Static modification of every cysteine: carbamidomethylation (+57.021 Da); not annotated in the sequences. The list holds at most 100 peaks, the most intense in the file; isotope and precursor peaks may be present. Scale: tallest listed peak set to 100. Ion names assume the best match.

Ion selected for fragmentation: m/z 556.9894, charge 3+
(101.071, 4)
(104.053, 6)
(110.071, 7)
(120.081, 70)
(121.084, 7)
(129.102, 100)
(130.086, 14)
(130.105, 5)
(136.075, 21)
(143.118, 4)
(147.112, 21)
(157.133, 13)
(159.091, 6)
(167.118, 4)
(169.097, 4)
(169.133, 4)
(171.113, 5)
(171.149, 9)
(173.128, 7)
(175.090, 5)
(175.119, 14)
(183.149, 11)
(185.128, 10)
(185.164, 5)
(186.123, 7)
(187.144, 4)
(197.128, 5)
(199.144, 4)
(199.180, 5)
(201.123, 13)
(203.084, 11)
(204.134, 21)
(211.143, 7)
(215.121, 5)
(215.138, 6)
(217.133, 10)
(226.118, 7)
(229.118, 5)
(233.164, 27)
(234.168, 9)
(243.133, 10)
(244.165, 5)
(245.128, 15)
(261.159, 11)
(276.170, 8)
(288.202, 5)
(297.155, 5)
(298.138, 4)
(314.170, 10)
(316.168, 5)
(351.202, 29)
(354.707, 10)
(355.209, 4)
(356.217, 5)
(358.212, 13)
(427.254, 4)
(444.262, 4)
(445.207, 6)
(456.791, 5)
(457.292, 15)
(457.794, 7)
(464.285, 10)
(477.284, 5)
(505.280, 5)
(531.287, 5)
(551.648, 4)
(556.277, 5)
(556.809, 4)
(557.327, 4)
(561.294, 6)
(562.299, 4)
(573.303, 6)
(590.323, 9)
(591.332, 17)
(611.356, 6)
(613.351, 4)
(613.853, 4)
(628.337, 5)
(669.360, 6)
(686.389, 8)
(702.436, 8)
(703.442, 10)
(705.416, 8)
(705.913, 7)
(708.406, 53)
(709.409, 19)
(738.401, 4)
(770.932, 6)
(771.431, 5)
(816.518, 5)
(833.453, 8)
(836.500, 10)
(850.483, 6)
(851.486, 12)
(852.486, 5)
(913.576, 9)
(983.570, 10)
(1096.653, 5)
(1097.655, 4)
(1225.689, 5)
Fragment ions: imm M 104.053 | imm F 120.081 | imm F 13C 121.084 | y1-H2O 129.102 | y1-NH3 130.086 | y1-H2O 13C 130.105 | y1 147.112 | y2-H2O 186.123 | y2 204.134 | internal ALE 314.170 | internal MAL 316.168 | y3 351.202 | y6++ 354.707 | y6++ 13C 355.209 | internal LEL 356.217 | internal PFI 358.212 | internal ALEL 427.254 | b4 444.262 | internal MALE 445.207 | y4 464.285 | internal PFIF 505.280 | internal PFIFG 562.299 | b5 573.303 | y5 611.356 | y10++ 613.351 | y10++ 13C 613.853 | b6-NH3 669.360 | b6 686.389 | y12++ 705.416 | y12++ 13C 705.913 | y6 708.406 | y6 13C 709.409 | y13++ 770.932 | y13++ 13C 771.431 | b7 833.453 | y7 836.500 | y8 983.570 | y9 1096.653 | y9 13C 1097.655 | y10 1225.689
Sequence: KMALELFKPFIFGK, 99%
Calculated monoisotopic mass: 1667.9473 Da
Explained intensity: 53%
Bonds covered: 12 of 13

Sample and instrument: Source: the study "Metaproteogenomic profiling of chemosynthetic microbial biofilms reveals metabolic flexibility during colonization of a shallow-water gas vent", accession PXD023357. Experimental condition: organism: microbial mat metagenome (Epsilon- and Gammaproteobacteria); material: filamentous microbial biofilm; setting: shallow-water marine gas vent, about 3 m depth; extract: total protein, Laemmli buffer and urea, in-gel trypsin digest; method: label-free nanoLC-MS/MS, C18, Q Exactive HF, data-dependent acquisition. Protease used: trypsin.